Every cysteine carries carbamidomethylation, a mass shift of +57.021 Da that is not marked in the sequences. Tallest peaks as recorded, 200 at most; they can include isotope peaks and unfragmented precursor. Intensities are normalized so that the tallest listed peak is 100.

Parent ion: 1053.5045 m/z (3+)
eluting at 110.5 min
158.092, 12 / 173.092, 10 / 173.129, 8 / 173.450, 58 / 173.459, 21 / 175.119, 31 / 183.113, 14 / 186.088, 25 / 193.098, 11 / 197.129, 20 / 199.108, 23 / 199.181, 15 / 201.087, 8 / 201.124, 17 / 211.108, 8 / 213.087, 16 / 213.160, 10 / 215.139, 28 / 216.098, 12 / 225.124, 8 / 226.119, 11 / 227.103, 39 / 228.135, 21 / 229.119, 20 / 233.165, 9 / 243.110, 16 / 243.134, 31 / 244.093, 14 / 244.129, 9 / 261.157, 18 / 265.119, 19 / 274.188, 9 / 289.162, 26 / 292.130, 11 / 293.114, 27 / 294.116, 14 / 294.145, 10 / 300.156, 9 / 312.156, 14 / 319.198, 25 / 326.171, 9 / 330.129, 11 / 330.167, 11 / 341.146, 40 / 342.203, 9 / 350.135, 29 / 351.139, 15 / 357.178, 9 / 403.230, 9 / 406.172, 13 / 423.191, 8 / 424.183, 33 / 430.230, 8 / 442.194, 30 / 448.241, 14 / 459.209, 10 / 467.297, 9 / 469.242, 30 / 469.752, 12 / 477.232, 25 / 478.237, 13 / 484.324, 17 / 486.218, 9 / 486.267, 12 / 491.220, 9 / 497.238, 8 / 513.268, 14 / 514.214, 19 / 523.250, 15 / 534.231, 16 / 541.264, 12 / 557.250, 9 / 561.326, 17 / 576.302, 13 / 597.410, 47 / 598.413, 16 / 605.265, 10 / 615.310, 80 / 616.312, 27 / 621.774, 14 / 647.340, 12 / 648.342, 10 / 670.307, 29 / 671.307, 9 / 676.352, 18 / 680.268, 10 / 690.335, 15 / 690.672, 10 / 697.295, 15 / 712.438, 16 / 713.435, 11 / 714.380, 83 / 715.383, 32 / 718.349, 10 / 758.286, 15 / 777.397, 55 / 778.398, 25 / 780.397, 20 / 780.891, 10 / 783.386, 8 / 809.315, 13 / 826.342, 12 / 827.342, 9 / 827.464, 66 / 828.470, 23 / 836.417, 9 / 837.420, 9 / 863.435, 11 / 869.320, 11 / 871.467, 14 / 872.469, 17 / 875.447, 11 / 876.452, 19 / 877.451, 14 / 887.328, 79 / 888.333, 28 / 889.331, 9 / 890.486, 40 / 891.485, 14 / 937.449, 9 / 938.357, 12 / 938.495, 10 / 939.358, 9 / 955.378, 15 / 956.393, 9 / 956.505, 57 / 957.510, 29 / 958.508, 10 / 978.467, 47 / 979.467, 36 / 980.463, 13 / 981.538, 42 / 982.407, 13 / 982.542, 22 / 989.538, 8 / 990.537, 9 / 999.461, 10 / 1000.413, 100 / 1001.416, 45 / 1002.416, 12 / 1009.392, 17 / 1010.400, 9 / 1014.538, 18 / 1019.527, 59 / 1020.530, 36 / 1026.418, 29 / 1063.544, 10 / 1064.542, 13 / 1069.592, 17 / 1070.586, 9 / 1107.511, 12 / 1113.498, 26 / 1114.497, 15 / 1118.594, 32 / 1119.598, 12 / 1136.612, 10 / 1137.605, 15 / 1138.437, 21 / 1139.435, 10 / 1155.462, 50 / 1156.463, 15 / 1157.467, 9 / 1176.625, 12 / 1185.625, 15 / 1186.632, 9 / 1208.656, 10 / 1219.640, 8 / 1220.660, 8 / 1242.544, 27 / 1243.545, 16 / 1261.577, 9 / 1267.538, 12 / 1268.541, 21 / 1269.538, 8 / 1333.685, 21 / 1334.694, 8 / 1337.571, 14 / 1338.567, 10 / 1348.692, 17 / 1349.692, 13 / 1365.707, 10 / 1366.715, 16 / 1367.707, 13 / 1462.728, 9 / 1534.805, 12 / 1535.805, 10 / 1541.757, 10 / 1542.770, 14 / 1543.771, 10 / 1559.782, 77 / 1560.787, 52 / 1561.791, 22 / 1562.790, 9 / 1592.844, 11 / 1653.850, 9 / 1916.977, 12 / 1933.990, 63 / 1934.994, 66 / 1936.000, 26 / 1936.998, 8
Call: NAGYQYEEAEISMIPENTVEITDLETAK, high
Chemical formula: C136H212N32O52S; Calculated monoisotopic mass: 3157.4649 Da; Explained intensity: 31%; Backbone bonds with an ion: 22 of 27; Protein match: Probable transcriptional regulatory protein FN1661 (FN1661, Q8RIE0); Residues: 189-216
Marked peaks: a2 = 158.092, b2 = 186.088, y2-NH3 = 201.124, b3 = 243.110, int AGY = 292.130, y3 = 319.198, int EEA = 330.129, y6-NH3++ = 330.167, int PEN = 341.146, int VEI = 342.203, b4 = 406.172, y4-H2O = 430.230, int PENT = 442.194, y4 = 448.241, int EITD = 459.209, b5 = 534.231, int PENTV = 541.264, y5 = 561.326, int PENTVE = 670.307, int PENTVE isotope = 671.307, y6 = 676.352, b6-NH3 = 680.268, b6 = 697.295, y7 = 777.397, y7 isotope = 778.398, y14++ = 780.397, b7-NH3 = 809.315, b7 = 826.342, b7 isotope = 827.342, y8-H2O = 872.469, y8 = 890.486, y8 isotope = 891.485, b8-NH3 = 938.357, b8-NH3 isotope = 939.358, b8 = 955.378, b9-NH3 = 1009.392, b9-NH3 isotope = 1010.400, y9 = 1019.527, y9 isotope = 1020.530, b9 = 1026.418, y10 = 1118.594, y10 isotope = 1119.598, b10-NH3 = 1138.437, b10-NH3 isotope = 1139.435, b10 = 1155.462, b10 isotope = 1156.463, b10 2nd isotope = 1157.467, y11 = 1219.640, b11 = 1268.541, b11 isotope = 1269.538, y12 = 1333.685, y12 isotope = 1334.694, b12-H2O = 1337.571, b12-H2O isotope = 1338.567, y13 = 1462.728, y14-H2O = 1541.757, y14-NH3 = 1542.770, y14-NH3 isotope = 1543.771, y14 = 1559.782, y14 isotope = 1560.787, y14 2nd isotope = 1561.791, y14 3rd isotope = 1562.790

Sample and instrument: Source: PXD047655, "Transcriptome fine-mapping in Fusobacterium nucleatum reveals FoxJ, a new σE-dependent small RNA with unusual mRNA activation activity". The biological source of the sample is Fusobacterium nucleatum subsp. nucleatum ATCC 23726. The sample: strain: ATCC 23726; material: cells; genome: NZ_CP028109.1. For digestion, trypsin was used. MS2 spectra: HCD, acquired on Orbitrap Fusion.